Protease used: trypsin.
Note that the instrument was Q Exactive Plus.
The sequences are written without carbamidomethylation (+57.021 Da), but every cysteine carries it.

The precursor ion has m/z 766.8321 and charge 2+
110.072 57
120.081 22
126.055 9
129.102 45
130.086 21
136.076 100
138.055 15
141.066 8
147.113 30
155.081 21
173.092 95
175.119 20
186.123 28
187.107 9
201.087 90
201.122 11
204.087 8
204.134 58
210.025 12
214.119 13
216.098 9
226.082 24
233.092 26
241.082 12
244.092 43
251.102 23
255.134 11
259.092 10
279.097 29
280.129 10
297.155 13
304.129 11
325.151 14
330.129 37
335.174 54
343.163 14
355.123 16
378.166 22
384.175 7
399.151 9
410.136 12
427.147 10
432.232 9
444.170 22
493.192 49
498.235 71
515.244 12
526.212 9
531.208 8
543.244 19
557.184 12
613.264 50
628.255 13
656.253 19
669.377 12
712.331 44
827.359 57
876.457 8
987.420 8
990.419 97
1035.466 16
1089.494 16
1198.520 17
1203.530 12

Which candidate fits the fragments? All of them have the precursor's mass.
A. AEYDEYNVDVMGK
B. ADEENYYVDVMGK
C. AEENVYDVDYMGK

C (AEENVYDVDYMGK).

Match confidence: 99%
Fragment assignments:
y1: 147.113
y2: 204.134
y3: 335.174
y4: 498.235
y5: 613.264
y6: 712.331
y7: 827.359
y8: 990.419
y9: 1089.494
y10: 1203.530
b2: 201.087
b3: 330.129
b4: 444.170
b5: 543.244
y1-H2O: 129.102
y1-NH3: 130.086
y2-H2O: 186.123
y2-NH3: 187.107
b4-NH3: 427.147
b5-NH3: 526.212
a2: 173.092
a5: 515.244
internal-NV: 214.119
internal-EN-CO: 216.098
internal-EN-H2O: 226.082
internal-EE-H2O: 241.082
internal-EN: 244.092
internal-YD-CO: 251.102
internal-EE: 259.092
internal-YD: 279.097
internal-ENV-H2O: 325.151
internal-ENV: 343.163
internal-VYD: 378.166
internal-DYM: 410.136
internal-YDVD: 493.192
Y immonium: 136.076